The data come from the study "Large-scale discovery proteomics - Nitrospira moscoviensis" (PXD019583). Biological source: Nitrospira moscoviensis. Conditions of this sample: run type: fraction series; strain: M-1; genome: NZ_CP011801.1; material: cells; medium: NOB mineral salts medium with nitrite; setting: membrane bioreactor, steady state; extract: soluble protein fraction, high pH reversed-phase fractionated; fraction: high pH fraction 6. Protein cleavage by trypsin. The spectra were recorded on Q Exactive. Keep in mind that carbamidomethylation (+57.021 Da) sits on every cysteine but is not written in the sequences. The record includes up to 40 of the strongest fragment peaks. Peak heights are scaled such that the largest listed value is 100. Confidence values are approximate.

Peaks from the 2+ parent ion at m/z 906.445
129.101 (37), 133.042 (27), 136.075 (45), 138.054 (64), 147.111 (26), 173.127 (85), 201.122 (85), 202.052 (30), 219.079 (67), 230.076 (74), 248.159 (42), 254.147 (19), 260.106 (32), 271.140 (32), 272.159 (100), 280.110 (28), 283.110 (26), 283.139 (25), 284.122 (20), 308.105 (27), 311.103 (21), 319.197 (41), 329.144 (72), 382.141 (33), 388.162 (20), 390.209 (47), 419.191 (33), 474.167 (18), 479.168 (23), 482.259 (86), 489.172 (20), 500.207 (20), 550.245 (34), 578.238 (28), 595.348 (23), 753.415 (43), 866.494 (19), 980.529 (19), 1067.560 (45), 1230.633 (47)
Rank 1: SLAM(ox)YYSNLGTIYATK, probability 0.99
Monoisotopic mass: 1810.8811 Da
Intensity explained: 61%
Backbone bonds with an ion: 13 of 15
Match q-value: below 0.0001
Protein's organism: Nitrospira moscoviensis
Measured neutral mass: 1810.875 Da
Order taken from the database: S1-L2, G10-T11
Fragment matches:
129.101	y1-H2O
136.075	imm. Y
147.111	y1
173.127	a2
201.122	b2
219.079	internal-AM(ox)
248.159	y2
254.147	b3-H2O
272.159	b3
283.110	internal-M(ox)Y-CO
311.103	internal-M(ox)Y
319.197	y3
382.141	internal-AM(ox)Y
419.191	b4
474.167	internal-M(ox)YY
482.259	y4
595.348	y5
753.415	y7
866.494	y8
980.529	y9
1067.560	y10
1230.633	y11